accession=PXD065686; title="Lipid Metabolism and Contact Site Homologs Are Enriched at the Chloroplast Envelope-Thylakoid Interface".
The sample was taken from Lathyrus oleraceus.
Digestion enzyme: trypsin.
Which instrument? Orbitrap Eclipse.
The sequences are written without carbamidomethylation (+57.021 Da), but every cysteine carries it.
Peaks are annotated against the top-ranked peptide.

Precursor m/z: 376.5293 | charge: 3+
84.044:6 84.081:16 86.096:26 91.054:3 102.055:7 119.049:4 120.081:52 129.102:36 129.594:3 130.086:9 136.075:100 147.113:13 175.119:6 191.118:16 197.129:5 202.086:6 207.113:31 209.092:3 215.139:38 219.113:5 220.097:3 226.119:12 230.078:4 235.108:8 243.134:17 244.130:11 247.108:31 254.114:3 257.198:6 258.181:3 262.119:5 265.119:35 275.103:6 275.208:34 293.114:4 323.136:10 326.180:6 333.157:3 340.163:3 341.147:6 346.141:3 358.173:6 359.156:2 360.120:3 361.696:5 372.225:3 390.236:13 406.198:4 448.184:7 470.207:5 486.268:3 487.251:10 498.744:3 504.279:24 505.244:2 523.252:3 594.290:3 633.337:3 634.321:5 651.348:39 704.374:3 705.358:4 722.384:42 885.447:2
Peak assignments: 84.044 = imm. E-H2O, 84.081 = imm. K-NH3, 86.096 = imm. L/I, 102.055 = imm. E, 120.081 = imm. F, 129.102 = y1-H2O, 129.594 = y2-NH3++, 130.086 = y1-NH3, 136.075 = imm. Y, 147.113 = y1, 191.118 = internal-AF-CO, 207.113 = internal-YA-CO, 215.139 = a2, 219.113 = internal-AF, 230.078 = internal-ND, 235.108 = internal-YA, 243.134 = b2, 244.130 = y4-NH3++, 257.198 = y2-H2O, 258.181 = y2-NH3, 262.119 = internal-FN, 265.119 = internal-EY-CO, 275.103 = internal-EY-H2O, 275.208 = y2, 293.114 = internal-EY, 326.180 = y5++, 333.157 = internal-AFN, 358.173 = internal-NDK, 361.696 = y6++, 372.225 = y3-H2O, 390.236 = y3, 406.198 = b3, 448.184 = internal-AFND, 486.268 = y4-H2O, 487.251 = y4-NH3, 498.744 = y8-H2O++, 504.279 = y4, 505.244 = internal-FNDK, 633.337 = y5-H2O, 634.321 = y5-NH3, 651.348 = y5, 704.374 = y6-H2O, 705.358 = y6-NH3, 722.384 = y6, 885.447 = y7
Possible peptides: {"LEYAFNDKK": 0.99}
PTMs: none; Mass error: +0.2 ppm; Share of listed intensity explained: 86%; Backbone bonds with an ion: 7 of 8; Species: Pisum sativum; Observed mass: 1126.566 Da